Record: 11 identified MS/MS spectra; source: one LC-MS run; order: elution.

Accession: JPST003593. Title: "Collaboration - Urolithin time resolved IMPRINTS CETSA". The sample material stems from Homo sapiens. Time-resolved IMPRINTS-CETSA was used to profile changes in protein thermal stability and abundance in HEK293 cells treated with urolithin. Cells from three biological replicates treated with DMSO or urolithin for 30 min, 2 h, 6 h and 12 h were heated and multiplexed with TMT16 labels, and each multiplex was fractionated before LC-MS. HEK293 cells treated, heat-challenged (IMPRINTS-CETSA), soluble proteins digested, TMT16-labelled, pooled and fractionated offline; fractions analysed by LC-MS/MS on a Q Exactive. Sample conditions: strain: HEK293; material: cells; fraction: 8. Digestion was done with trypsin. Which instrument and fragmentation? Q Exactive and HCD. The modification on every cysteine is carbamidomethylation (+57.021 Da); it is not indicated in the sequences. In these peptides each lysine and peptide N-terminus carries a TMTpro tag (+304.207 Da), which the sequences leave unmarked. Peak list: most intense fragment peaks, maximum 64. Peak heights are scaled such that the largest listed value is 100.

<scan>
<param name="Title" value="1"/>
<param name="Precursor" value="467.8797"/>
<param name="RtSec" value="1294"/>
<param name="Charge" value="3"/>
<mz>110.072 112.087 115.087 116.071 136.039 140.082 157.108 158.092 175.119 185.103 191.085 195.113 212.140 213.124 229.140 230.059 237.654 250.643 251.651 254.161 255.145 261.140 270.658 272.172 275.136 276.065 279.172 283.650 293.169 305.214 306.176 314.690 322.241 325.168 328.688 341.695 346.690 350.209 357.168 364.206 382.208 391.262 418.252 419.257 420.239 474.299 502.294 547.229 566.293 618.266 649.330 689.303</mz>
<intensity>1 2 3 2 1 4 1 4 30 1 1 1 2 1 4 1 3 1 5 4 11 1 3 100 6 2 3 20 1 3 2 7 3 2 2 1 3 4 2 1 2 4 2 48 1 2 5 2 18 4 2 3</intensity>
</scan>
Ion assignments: y1 (175.119); y2 (272.172); y4 (547.229); y5 (618.266); y6 (689.303); b1 (419.257); b2 (566.293); y1-H2O (157.108); y1-NH3 (158.092); y2-H2O (254.161); y2-NH3 (255.145); b2-CH4SO (502.294); b3-CH4SO (649.330); a1 (391.262); CD internal (276.065); immonium R-NH3 (112.087); intact tag (305.214)
Likeliest peptide: NM(ox)M(ox)AACDPR - confident, 99%
Modified residues: oxidation on M2 and oxidation on M3

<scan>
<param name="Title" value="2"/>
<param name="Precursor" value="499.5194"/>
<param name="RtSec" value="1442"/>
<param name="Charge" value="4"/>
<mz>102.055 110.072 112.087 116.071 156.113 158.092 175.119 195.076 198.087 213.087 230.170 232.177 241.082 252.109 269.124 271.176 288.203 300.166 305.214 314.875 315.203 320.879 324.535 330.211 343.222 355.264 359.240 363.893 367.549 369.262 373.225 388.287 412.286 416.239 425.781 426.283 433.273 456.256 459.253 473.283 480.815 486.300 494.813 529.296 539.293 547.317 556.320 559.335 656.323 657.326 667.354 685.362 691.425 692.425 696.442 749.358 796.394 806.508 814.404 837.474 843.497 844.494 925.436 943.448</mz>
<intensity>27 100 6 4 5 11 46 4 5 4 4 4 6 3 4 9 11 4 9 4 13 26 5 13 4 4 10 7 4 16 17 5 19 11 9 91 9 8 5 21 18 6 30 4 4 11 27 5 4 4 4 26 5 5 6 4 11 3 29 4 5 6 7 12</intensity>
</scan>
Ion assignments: y1 (175.119); y2 (288.203); y3 (359.240); y4 (473.283); y6 (749.358); b1²⁺ (369.262); b2²⁺ (426.283); b3²⁺ (494.813); b3³⁺ (330.211); b4²⁺ (559.335); b4³⁺ (373.225); b5³⁺ (416.239); b6³⁺ (459.253); y1-NH3 (158.092); y2-NH3 (271.176); y4-NH3 (456.256); y5-CH4SO (556.320); y6-CH4SO (685.362); y7-CH4SO (814.404); y8-CH4SO (943.448); b3-NH3²⁺ (486.300); NH internal (252.109); immonium E (102.055); immonium H (110.072); immonium R-NH3 (112.087); intact tag (305.214)
Likeliest peptide: KNHEEEM(ox)NALR - confident, 99%
Modified residues: oxidation on M7

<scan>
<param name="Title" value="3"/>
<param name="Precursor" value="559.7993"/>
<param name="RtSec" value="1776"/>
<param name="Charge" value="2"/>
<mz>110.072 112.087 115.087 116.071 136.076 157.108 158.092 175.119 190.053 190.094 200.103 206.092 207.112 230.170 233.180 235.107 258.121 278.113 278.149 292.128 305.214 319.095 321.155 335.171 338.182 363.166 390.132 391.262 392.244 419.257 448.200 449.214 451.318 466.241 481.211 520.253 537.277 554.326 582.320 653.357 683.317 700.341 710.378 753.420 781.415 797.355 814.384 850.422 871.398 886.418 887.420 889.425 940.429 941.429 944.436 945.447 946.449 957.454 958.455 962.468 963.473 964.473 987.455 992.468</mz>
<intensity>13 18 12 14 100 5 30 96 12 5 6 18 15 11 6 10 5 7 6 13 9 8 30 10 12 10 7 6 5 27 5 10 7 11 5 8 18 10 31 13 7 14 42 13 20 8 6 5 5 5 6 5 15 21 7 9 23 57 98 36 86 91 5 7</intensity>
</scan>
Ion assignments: y1 (175.119); y2 (338.182); y4 (466.241); y5 (537.277); y6 (700.341); b1 (419.257); b2 (582.320); b3 (653.357); b4 (710.378); b5 (781.415); y1-H2O (157.108); y1-NH3 (158.092); y2-NH3 (321.155); y4-NH3 (449.214); y5-NH3 (520.253); y6-NH3 (683.317); a1 (391.262); a2 (554.326); a5 (753.420); AGA internal (200.103); YAG internal (292.128); YAGA internal (363.166); immonium R-NH3 (112.087); immonium Y (136.076); intact tag (305.214)
Likeliest peptide: NYAGAYR - confident, 99%
Modified residues: only the fixed ones | Species: Homo sapiens

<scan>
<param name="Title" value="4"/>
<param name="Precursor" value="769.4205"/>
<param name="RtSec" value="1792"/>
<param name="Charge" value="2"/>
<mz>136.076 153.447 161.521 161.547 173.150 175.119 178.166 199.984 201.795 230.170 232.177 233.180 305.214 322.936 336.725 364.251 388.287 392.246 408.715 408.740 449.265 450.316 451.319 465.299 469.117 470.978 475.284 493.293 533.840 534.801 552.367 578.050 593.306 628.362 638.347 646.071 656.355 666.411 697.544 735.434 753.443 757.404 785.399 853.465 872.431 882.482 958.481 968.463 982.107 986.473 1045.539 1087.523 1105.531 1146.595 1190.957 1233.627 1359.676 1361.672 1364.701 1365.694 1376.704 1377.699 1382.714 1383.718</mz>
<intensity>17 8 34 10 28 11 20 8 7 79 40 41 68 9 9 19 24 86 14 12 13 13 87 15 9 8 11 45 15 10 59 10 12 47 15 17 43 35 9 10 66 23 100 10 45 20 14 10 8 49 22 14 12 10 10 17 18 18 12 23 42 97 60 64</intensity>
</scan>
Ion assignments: y1 (451.319); y2 (552.367); y3 (666.411); y4 (753.443); y5 (882.482); y6 (1045.539); y7 (1146.595); b1 (392.246); b2 (493.293); b3 (656.355); b4 (785.399); b5 (872.431); b6 (986.473); b7 (1087.523); y4-H2O (735.434); b2-H2O (475.284); b3-H2O (638.347); b6-H2O (968.463); a1 (364.251); a2 (465.299); a3 (628.362); a4 (757.404); a6 (958.481); immonium Y (136.076); intact tag (305.214)
Likeliest peptide: STYESNTK - confident, 99%
Modified residues: only the fixed ones | Species: Homo sapiens

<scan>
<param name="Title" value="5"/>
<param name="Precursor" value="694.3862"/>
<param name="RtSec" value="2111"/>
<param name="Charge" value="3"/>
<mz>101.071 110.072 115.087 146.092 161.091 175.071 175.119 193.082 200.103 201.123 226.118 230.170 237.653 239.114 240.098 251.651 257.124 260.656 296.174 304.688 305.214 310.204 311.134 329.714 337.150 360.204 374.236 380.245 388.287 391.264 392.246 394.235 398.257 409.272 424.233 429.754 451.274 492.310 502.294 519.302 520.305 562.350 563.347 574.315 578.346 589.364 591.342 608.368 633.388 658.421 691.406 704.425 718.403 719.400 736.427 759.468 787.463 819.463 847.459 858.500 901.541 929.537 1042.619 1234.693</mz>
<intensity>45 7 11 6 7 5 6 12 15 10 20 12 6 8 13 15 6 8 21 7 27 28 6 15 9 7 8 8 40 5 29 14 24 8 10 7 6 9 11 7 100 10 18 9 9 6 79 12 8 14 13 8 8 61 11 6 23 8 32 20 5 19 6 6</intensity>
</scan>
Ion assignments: y2 (193.082); y9 (1234.693); b1 (392.246); b2 (520.305); b3 (591.342); b4 (719.400); b5 (847.459); y2-H2O (175.071); b2-H2O (502.294); b3-NH3 (574.315); a2 (492.310); a3 (563.347); a4 (691.406); a5 (819.463); KEA internal (633.388); PQK internal (658.421); KEAA internal (704.425); PQKE internal (787.463); PQKEA internal (858.500); PQKEAA internal (929.537); immonium Q (101.071); intact tag (305.214)
Likeliest peptide: SQAQQPQKEAALSS - fairly confident, 90%
Modified residues: only the fixed ones | Species: Homo sapiens

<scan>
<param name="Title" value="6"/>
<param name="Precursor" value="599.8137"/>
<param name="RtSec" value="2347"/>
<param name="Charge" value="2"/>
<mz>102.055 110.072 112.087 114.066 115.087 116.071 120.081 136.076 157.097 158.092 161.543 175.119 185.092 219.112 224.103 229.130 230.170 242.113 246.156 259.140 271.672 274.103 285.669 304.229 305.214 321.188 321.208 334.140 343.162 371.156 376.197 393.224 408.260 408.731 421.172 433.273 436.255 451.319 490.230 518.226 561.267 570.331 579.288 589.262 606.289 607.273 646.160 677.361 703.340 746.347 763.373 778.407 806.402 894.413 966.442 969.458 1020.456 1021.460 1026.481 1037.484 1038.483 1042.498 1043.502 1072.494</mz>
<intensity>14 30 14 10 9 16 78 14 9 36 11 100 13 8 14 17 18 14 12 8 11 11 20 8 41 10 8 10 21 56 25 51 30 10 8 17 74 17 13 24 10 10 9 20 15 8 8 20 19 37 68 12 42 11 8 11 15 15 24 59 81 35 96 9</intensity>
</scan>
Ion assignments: y1 (175.119); y2 (246.156); y3 (393.224); y5 (579.288); y7 (763.373); b1 (436.255); b4 (677.361); b5 (806.402); y1-NH3 (158.092); y2-NH3 (229.130); y3-NH3 (376.197); y7-NH3 (746.347); a1 (408.260); a5 (778.407); PSG-H2O internal (224.103); PSG internal (242.113); SGE internal (274.103); GEF internal (334.140); PSGE internal (371.156); SGEF internal (421.172); PSGEF internal (518.226); PSGEFA internal (589.262); immonium E (102.055); immonium R-NH3 (112.087); immonium F (120.081); intact tag (305.214)
Likeliest peptide: MPSGEFAR - confident, 99%
Modified residues: only the fixed ones | Species: Homo sapiens

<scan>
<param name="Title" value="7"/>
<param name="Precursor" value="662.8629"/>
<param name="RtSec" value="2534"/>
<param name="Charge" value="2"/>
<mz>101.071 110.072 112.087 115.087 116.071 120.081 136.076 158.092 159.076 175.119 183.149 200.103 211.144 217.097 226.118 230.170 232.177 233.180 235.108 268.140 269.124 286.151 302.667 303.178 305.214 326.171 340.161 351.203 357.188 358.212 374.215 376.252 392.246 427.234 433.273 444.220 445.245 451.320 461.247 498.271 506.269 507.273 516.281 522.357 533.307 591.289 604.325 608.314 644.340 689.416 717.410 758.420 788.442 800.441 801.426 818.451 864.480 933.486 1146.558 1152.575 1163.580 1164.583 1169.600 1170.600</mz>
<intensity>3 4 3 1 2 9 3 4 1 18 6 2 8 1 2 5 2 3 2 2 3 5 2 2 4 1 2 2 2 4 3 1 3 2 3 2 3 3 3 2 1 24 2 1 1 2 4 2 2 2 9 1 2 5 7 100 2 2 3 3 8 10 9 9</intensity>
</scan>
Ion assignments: y1 (175.119); y2 (303.178); y3 (374.215); y4 (461.247); y5 (608.314); y7 (818.451); y8 (933.486); b1 (392.246); b2 (507.273); b3 (604.325); b4 (717.410); b5 (864.480); y1-NH3 (158.092); y2-NH3 (286.151); y3-NH3 (357.188); y4-NH3 (444.220); y5-NH3 (591.289); y7-H2O (800.441); y7-NH3 (801.426); a4 (689.416); SA internal (159.076); PL-CO internal (183.149); AQ internal (200.103); PL internal (211.144); FS-H2O internal (217.097); FS internal (235.108); DPL internal (326.171); PLF internal (358.212); PLFS internal (445.245); PLFSA internal (516.281); PLFSAQ internal (644.340); immonium Q (101.071); immonium R-NH3 (112.087); immonium F (120.081); intact tag (305.214)
Likeliest peptide: SDPLFSAQR - confident, 99%
Modified residues: only the fixed ones | Species: Homo sapiens

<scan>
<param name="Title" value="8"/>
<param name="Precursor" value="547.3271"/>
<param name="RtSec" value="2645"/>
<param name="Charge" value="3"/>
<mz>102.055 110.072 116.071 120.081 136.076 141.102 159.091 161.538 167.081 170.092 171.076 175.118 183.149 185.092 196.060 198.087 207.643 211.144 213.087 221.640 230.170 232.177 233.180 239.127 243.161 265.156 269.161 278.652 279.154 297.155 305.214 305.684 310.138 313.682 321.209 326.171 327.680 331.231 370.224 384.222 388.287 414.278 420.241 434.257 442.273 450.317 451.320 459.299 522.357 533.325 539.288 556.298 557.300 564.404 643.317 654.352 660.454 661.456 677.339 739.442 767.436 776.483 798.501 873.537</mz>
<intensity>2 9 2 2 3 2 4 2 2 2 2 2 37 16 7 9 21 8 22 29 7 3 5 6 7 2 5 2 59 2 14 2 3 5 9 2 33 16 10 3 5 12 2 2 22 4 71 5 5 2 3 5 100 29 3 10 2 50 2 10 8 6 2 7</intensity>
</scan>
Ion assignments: y1 (451.320); y2 (564.404); y3 (661.456); y3²⁺ (331.231); y4 (776.483); y5 (873.537); b1 (442.273); b1²⁺ (221.640); b2 (557.300); b2²⁺ (279.154); b3 (654.352); b3²⁺ (327.680); b4 (767.436); b4²⁺ (384.222); b2-H2O (539.288); a1 (414.278); a4 (739.442); PL-CO internal (183.149); DP-CO internal (185.092); PL internal (211.144); DP internal (213.087); PDP internal (310.138); DPL internal (326.171); immonium H (110.072); intact tag (305.214)
Likeliest peptide: HDPLPDPLK - confident, 99%
Modified residues: only the fixed ones | Species: Homo sapiens

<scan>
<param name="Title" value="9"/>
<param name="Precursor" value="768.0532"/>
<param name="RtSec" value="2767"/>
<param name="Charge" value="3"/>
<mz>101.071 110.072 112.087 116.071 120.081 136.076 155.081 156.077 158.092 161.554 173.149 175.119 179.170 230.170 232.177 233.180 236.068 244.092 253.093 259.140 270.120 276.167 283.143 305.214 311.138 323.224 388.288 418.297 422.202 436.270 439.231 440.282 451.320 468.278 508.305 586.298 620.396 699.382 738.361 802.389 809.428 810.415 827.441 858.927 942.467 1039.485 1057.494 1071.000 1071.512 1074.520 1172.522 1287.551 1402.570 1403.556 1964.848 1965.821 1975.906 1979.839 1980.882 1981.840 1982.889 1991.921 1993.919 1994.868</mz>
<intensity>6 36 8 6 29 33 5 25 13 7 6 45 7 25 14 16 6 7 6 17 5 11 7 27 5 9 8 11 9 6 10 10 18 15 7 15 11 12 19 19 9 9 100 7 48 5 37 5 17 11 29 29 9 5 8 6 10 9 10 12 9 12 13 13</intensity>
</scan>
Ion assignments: y1 (175.119); y2 (276.167); y3 (439.231); y4 (586.298); y5 (699.382); y6 (827.441); y7 (942.467); y8 (1057.494); y9 (1172.522); y10 (1287.551); y11 (1402.570); b1 (468.278); b3²⁺ (508.305); b7²⁺ (738.361); b8²⁺ (802.389); b9²⁺ (858.927); y1-NH3 (158.092); y2-NH3 (259.140); y3-NH3 (422.202); y6-H2O (809.428); y6-NH3 (810.415); y8-H2O (1039.485); a1 (440.282); DQ internal (244.092); FY-CO internal (283.143); FY internal (311.138); immonium Q (101.071); immonium R-NH3 (112.087); immonium F (120.081); immonium Y (136.076); intact tag (305.214)
Likeliest peptide: YKDDDDDQLFYTR - confident, 99%
Modified residues: only the fixed ones | Species: Homo sapiens

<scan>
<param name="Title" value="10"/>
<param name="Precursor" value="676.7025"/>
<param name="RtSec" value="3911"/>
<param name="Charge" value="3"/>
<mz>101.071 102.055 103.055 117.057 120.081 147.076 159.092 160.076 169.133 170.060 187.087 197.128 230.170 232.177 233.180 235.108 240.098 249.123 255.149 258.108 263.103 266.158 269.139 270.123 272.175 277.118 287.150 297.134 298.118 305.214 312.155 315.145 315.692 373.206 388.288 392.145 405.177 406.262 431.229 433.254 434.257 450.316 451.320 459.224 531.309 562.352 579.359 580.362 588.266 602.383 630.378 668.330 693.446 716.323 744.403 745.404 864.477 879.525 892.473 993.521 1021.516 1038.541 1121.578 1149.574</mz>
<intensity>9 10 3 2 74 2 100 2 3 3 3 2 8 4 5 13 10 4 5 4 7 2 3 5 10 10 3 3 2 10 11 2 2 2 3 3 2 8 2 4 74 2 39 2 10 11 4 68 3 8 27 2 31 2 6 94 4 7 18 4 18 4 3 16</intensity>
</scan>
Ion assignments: y1 (451.320); y2 (580.362); y3 (693.446); y4 (879.525); b1 (434.257); b2 (531.309); b3 (630.378); b4 (745.404); b5 (892.473); b6 (1021.516); b7 (1149.574); y2-H2O (562.352); a1 (406.262); a3 (602.383); a5 (864.477); a6 (993.521); a7 (1121.578); PV-CO internal (169.133); PV internal (197.128); DF-CO internal (235.108); EQ-H2O internal (240.098); FE-CO internal (249.123); EQ internal (258.108); DF internal (263.103); FE internal (277.118); QW-CO internal (287.150); PVD internal (312.155); QW internal (315.145); DFE internal (392.145); FEQ internal (405.177); PVDF internal (459.224); PVDFE internal (588.266); PVDFEQ internal (716.323); immonium Q (101.071); immonium E (102.055); immonium F (120.081); immonium W (159.092); intact tag (305.214)
Likeliest peptide: EPVDFEQWIEK - confident, 99%
Modified residues: only the fixed ones | Species: Homo sapiens

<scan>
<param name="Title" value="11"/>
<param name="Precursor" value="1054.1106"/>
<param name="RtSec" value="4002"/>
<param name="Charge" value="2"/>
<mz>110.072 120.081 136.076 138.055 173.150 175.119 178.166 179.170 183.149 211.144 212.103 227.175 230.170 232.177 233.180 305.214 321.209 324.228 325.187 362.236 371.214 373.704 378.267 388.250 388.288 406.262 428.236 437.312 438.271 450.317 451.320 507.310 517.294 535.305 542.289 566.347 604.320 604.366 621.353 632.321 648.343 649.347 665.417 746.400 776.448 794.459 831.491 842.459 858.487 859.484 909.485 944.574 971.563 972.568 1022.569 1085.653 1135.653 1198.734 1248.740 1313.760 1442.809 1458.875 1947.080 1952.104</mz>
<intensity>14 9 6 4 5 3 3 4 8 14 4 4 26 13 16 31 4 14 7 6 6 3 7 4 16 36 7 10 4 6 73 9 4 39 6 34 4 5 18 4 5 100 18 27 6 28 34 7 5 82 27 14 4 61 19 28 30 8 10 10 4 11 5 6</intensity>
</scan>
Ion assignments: y1 (451.320); y2 (566.347); y3 (665.417); y4 (794.459); y5 (909.485); y6 (1022.569); y7 (1135.653); y8 (1248.740); y10 (1458.875); b1 (406.262); b2 (535.305); b3 (649.347); b4 (746.400); b5 (859.484); b6 (972.568); b7 (1085.653); b8 (1198.734); b9 (1313.760); b10 (1442.809); y4-H2O (776.448); b2-H2O (517.294); b3-NH3 (632.321); b5-NH3 (842.459); a1 (378.267); a2 (507.310); a3 (621.353); a5 (831.491); a6 (944.574); PL-CO internal (183.149); PL internal (211.144); NP internal (212.103); LI internal (227.175); PLI internal (324.228); NPL internal (325.187); PLIL internal (437.312); NPLI internal (438.271); intact tag (305.214)
Likeliest peptide: TENPLILIDEVDK - confident, 99%
Modified residues: only the fixed ones | Species: Homo sapiens